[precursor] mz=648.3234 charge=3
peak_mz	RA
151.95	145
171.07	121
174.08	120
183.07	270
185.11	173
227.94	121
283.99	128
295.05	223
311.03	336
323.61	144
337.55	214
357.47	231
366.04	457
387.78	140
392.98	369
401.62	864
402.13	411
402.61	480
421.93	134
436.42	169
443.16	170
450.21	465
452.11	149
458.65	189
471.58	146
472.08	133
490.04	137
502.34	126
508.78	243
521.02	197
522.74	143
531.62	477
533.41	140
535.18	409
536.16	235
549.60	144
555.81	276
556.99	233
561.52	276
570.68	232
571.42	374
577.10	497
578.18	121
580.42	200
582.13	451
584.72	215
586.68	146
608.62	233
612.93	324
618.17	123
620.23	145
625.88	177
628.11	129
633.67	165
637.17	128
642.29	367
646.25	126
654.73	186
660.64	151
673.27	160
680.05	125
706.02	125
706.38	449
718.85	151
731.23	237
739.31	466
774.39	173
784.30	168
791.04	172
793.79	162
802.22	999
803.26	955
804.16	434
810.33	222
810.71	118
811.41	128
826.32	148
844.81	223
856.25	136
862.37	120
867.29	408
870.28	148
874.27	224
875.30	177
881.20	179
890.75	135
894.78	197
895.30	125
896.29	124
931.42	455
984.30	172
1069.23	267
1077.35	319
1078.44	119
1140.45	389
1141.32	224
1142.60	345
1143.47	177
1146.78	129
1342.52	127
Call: AGGHDVHGAPLGAPEIAAM[+15.9949]R
Posterior probability: 99%
Modified residues: oxidation on M19
Theoretical neutral mass: 1941.9479 Da
Cleavages seen: 11 of 19
Order not shown by the fragments: A1-H4, D5-H7, I16-A17, A18-R20
Identified fragments: 337.55 is b7(2+), 366.04 is b8(2+), 392.98 is y3, 401.62 is b9(2+), 450.21 is b10(2+), 522.74 is y10(2+), 535.18 is b12(2+), 570.68 is b13(2+), 571.42 is y11(2+), 577.10 is y5, 578.18 is y5 13C, 642.29 is precursor-H2O(3+), 706.38 is y6, 731.23 is b8, 784.30 is b9-H2O, 802.22 is b9, 810.71 is y16(2+), 874.27 is y8, 931.42 is y9, 1140.45 is b13, 1141.32 is b13 13C

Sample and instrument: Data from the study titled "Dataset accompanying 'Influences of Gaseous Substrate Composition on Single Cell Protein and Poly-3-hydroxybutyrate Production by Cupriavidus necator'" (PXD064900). The sample was obtained from Cupriavidus necator H16. Experimental condition: strain: H16 (ATCC 17699); material: cell pellet; medium: defined minimal medium DSM 55 modified. For digestion, trypsin was used. Data acquired on Orbitrap Fusion Lumos. MS2 resolution: low (0.5 m/z tolerance).